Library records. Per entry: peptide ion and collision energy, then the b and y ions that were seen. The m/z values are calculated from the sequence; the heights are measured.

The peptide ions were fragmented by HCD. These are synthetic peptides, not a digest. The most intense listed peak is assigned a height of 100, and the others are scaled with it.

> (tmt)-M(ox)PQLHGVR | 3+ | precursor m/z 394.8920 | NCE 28
175.119 14 y1
234.638 68 y4 2+
274.187 4 y2
291.180 10 y5 2+
331.209 92 y3
377.206 49 b1
403.735 15 y7 2+
426.734 4 b5 2+
455.244 4 b6 2+
468.268 100 y4
581.352 31 y5
602.317 23 b3
709.410 3 y6
715.401 11 b4
806.463 6 y7

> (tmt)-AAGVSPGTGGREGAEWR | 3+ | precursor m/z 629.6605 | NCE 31
175.119 10 y1
301.207 5 b1
361.198 57 y2
372.244 3 b2
429.266 3 b3
509.247 1 y9 2+
528.334 9 b4
570.820 3 b11 2+
615.366 17 b5
618.299 7 y5
635.341 4 b12 2+
636.808 3 y12 2+
680.324 4 y13 2+
699.370 4 b14 2+
747.342 4 y6
758.369 7 y15 2+
763.892 100 b15 2+
769.441 3 b7
793.887 10 y16 2+
856.931 12 b16 2+
870.488 1 b8

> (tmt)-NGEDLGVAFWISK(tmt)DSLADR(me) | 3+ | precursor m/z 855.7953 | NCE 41
189.135 100 y1
304.162 5 y2
344.213 16 b1
375.199 8 y3
401.235 10 b2
488.283 4 y4
530.277 18 b3
567.819 6 y8 2+
575.315 58 y5
645.304 79 b4
690.342 8 y6
717.401 4 y10 2+
758.388 19 b5
815.410 74 b6
914.478 28 b7
985.515 40 b8
996.036 8 b14 2+
1132.584 21 b9
1134.632 15 y8
1247.716 7 y9
1433.795 6 y10